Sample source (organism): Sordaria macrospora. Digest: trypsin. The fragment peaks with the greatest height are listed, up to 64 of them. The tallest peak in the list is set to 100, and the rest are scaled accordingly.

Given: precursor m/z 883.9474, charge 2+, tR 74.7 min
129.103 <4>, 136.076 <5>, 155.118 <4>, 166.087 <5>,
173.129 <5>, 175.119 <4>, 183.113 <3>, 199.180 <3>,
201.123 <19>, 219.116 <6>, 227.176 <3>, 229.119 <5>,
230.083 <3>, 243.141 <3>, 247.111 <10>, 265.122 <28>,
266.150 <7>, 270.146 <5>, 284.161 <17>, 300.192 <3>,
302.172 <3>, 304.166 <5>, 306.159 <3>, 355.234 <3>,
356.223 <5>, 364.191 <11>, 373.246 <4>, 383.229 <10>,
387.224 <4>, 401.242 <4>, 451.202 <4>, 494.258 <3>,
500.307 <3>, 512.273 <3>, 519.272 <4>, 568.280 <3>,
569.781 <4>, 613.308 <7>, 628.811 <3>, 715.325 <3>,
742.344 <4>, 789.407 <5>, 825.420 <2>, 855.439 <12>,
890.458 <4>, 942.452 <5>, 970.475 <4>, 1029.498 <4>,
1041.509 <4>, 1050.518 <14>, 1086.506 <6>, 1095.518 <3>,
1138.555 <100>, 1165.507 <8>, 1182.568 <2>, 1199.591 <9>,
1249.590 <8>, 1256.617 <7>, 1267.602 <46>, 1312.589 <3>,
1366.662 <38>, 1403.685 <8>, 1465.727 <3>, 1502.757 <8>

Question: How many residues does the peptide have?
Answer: The peptide has 16 residues.

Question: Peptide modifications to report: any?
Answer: The answer is no.

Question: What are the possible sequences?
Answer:
1. LSTVVEPADLEAFYGR (confidence 0.90)

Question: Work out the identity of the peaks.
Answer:
  136.076 imm. Y
  173.129 a2
  175.119 y1
  183.113 b2-H2O
  201.123 b2
  229.119 internal VE
  284.161 b3-H2O
  300.192 internal TVV
  302.172 b3
  373.246 a4
  383.229 b4-H2O
  387.224 internal STVV
  401.242 b4
  500.307 b5
  569.781 y10 2+
  613.308 y5
  742.344 y6
  855.439 y7
  970.475 y8
  1041.509 y9
  1138.555 y10
  1249.590 y11-H2O
  1267.602 y11
  1366.662 y12
  1465.727 y13
Probably co-isolated: NKLDEDNLSGIGFVM[Oxidation]V, 2+, precursor 883.94. Ions: y2 265.122, y3 364.191, y5 568.280, b6 715.325, y8 825.420, b8 942.452, b10 1086.506, b11 1199.591, b12 1256.617, b13 1403.685, b14 1502.757